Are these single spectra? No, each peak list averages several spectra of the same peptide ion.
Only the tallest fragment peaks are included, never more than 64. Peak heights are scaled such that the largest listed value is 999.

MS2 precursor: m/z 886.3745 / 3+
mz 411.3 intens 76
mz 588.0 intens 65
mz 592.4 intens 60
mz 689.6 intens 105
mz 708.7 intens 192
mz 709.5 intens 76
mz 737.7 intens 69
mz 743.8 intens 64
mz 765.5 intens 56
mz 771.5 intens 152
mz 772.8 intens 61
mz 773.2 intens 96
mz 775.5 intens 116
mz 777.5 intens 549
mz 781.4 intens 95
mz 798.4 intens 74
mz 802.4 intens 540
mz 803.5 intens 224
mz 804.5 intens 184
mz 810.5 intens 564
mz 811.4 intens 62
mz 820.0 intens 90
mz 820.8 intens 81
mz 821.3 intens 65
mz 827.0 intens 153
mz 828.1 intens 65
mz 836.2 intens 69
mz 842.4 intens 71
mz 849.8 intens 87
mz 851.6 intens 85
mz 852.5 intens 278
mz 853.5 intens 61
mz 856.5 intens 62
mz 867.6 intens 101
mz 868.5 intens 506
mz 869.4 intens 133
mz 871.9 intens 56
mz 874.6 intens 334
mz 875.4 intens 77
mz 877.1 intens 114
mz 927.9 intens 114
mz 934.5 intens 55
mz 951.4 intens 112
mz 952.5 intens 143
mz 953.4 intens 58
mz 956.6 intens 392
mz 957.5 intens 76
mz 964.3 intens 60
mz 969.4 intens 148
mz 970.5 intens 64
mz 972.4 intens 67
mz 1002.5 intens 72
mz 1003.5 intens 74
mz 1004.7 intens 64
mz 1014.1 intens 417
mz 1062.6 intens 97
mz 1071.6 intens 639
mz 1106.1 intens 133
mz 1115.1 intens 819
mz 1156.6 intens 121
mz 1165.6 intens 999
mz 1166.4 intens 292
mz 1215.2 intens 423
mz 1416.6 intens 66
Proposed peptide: EVVTSDDGSDCGDGMDLGLTHSFSGR (prob. 0.90)
Formula: C106H165N31O45S2; Calculated monoisotopic mass: 2656.1017 Da; Intensity explained: 55%; Cleavages seen: 10 of 25; Protein: Fibrinogen alpha chain (Fga, P06399); Protein positions: 424-449; Stretches of unproven order: E1-V2, S9-D10, G12-D13, G14-R26
Marked peaks:
mz,ion
411.3,b4-H2O
689.6,y13++
743.8,y22+++
775.5,y15++
777.5,y23+++
810.5,y24+++
827.0,y16++
868.5,b18-H2O++
927.9,y18++
956.6,y19++
1014.1,y20++
1062.6,y21-H2O++
1071.6,y21++
1106.1,y22-H2O++
1115.1,y22++
1156.6,y23-H2O++
1165.6,y23++
1215.2,y24++

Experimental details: This sample is of Rattus norvegicus origin. How were the ions fragmented? By CID. The fragment scans are low resolution (about ±0.5 m/z).